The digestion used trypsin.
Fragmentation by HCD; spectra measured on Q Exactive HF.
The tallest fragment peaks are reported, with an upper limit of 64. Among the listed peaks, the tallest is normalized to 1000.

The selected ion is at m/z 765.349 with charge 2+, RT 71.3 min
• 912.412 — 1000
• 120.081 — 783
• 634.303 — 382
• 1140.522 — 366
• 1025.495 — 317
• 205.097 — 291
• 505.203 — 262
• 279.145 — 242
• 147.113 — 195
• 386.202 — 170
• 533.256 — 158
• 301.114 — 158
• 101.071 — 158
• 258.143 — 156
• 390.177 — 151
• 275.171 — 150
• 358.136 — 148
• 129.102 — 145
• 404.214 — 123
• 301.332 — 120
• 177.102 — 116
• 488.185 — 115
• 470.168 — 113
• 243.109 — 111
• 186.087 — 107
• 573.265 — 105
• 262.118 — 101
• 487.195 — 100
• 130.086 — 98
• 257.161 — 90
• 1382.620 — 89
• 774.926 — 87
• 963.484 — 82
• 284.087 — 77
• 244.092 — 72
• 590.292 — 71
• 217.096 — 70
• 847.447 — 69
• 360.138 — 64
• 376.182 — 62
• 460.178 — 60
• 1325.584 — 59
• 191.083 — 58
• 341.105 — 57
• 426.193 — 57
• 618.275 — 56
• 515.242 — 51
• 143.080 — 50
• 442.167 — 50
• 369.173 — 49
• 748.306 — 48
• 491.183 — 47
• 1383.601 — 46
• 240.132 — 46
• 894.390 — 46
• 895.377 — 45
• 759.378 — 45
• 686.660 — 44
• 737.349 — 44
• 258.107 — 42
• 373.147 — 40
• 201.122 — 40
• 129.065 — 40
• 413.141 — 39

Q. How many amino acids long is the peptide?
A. Length: 13 residues.

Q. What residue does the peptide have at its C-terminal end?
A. Lysine, symbol K.

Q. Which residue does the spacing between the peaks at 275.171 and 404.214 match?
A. The spacing comes out at 129.043. That corresponds to glutamate (E), residue mass 129.043.

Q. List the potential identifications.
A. FGGQDIFMTEEQK
P(correct): 99%

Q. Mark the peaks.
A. 912.412 is y7; 120.081 is Imm-F; 634.303 is y5; 1140.522 is y9; 1025.495 is y8; 205.097 is b2; 505.203 is b5; 147.113 is y1; 386.202 is y3-H2O; 533.256 is y4; 301.114 is GQD internal; 101.071 is Imm-Q; 258.143 is y2-NH3; 390.177 is b4; 275.171 is y2; 358.136 is GGQD internal; 129.102 is y1-H2O; 404.214 is y3; 177.102 is a2; 243.109 is GGQ internal; 186.087 is GQ internal; 262.118 is b3; 487.195 is b5-H2O; 130.086 is y1-NH3; 257.161 is y2-H2O; 1382.620 is y12; 244.092 is QD internal; 360.138 is TEE internal; 515.242 is y4-H2O; 491.183 is MTEE internal; 895.377 is y7-NH3; 258.107 is EQ internal; 373.147 is b4-NH3

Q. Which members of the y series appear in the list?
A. y1, y2, y3, y4, y5, y7, y8, y9 and y12.